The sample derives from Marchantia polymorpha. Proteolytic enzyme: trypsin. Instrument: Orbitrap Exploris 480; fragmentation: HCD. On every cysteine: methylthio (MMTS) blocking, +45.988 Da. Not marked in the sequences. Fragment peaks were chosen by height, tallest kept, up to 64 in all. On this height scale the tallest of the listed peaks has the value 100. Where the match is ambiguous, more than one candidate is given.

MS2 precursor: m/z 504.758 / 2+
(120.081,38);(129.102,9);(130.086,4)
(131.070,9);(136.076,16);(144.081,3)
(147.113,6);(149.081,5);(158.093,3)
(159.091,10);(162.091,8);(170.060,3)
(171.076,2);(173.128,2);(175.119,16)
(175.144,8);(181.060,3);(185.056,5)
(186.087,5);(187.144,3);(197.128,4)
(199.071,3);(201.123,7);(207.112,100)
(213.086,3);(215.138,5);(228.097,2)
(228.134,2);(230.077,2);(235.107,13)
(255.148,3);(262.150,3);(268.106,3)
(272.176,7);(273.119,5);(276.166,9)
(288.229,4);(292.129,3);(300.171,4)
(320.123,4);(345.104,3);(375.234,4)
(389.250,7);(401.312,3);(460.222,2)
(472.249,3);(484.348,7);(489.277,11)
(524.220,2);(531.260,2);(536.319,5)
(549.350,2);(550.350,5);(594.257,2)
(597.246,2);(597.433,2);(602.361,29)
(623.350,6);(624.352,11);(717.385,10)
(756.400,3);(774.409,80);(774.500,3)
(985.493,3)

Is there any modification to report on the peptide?
None.

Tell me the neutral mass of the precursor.
1007.501 Da, i.e. (m/z − 1.00728) × 2.

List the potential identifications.
SFGDLNLSR (near certain)

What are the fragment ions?
mz,ion
207.112,a(2)
774.409,y(7)
120.081,immonium F
602.361,y(5)
175.119,y(1)
235.107,b(2)
489.277,y(4)
717.385,y(6)
201.123,LS internal
320.123,FGD internal
375.234,y(3)
262.150,y(2)
292.129,b(3)
756.400,y(7)-H2O
472.249,y(4)-NH3
158.093,y(1)-NH3
173.128,LS-CO internal
228.134,LN internal

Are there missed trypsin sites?
There are none.